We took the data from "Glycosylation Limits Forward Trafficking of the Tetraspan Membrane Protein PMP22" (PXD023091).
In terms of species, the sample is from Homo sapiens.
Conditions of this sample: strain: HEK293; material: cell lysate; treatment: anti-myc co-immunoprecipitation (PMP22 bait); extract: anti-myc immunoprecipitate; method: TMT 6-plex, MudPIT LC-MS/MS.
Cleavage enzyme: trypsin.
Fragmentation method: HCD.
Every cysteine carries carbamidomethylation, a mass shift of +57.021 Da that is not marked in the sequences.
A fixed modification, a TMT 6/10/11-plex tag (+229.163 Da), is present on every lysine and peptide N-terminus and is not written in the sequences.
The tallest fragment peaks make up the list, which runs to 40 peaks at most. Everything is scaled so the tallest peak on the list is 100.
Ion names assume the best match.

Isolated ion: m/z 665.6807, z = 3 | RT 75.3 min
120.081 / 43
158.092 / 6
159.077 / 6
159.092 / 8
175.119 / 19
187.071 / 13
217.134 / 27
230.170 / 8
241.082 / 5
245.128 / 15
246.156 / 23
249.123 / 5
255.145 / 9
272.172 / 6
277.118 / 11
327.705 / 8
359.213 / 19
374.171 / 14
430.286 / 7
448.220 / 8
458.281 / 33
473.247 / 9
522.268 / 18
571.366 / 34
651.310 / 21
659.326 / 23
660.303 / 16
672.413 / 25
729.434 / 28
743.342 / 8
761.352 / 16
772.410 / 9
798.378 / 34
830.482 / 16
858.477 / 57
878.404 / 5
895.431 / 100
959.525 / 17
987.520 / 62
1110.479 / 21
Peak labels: 120.081 = imm. F | 158.092 = y1-NH3 | 159.077 = TG internal | 175.119 = y1 | 187.071 = GE internal | 217.134 = PF-CO internal | 230.170 = intact tag | 245.128 = PF internal | 246.156 = y2 | 249.123 = FE-CO internal | 277.118 = FE internal | 359.213 = b1 | 374.171 = PFE internal | 430.286 = a2 | 448.220 = y7^2+ | 458.281 = b2 | 522.268 = y4 | 571.366 = b3 | 651.310 = y5 | 672.413 = b4 | 729.434 = b5 | 798.378 = y6 | 830.482 = a6 | 858.477 = b6 | 878.404 = y7-NH3 | 895.431 = y7 | 959.525 = a7 | 987.520 = b7
Proposed peptides:
1. EVLTGEEIPFEFEAR (confidence 99%)
Modified residues: only the fixed ones
Formula: C88[13C]4H140N19[15N]O29
Theoretical neutral mass: 1994.0200 Da
Precursor error: +0.2 ppm
Explained intensity: 83%
Protein match: Intermembrane lipid transfer protein VPS13D (VPS13D, Q5THJ4)
Residues: 2942-2956
Organism: Homo sapiens
Neutral mass: 1994.020 Da
Order not fixed by the main ion series: F12-E13